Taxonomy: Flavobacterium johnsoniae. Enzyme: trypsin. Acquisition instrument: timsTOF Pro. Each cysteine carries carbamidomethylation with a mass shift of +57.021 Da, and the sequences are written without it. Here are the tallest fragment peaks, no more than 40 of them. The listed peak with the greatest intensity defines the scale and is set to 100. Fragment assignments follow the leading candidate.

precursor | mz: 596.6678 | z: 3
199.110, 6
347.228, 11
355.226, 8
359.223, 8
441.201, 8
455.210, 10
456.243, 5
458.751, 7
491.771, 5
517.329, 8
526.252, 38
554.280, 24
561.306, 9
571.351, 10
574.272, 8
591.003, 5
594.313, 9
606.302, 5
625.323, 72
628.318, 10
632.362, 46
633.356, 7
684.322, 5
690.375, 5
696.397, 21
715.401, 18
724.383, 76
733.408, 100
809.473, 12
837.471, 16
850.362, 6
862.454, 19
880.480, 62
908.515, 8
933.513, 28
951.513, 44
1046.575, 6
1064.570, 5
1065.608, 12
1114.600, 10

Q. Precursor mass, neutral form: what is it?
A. Applying (m/z − 1.00728) × 3 yields 1786.982 Da.

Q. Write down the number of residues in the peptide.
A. The peptide is 17 residues long.

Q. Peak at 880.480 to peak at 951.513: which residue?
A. Here the gap is 71.033, a match for alanine (A) with its residue mass of 71.037.

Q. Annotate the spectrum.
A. 733.408 y7, 724.383 b7, 625.323 b6, 880.480 y8, 632.362 y6, 951.513 y9, 526.252 int(PEDLA), 933.513 y9-H2O, 554.280 b5, 696.397 a7, 862.454 y8-H2O, 715.401 y7-H2O, 837.471 b8, 809.473 a8, 347.228 y3, 455.210 int(PEDL), 441.201 b4, 908.515 b9, 517.329 y5, 1046.575 y10-H2O

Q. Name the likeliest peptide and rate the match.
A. VPEDLAVIAFTDGIISK
Est. probability: 99%

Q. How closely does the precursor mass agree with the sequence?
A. Theory gives m/z 596.6645; the error is then +5.5 ppm.

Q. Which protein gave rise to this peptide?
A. Transcriptional regulator, LacI family (SAMN05444388_101541, A0A1M6QQ19), residues 269 to 285 (not unique: other genes encoding it, 1).

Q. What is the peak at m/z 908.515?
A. At m/z 908.515: b9, corresponding to the first 9 residues (VPEDLAVIA), charge 1+.

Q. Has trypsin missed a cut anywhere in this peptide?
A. Missed cleavages: none.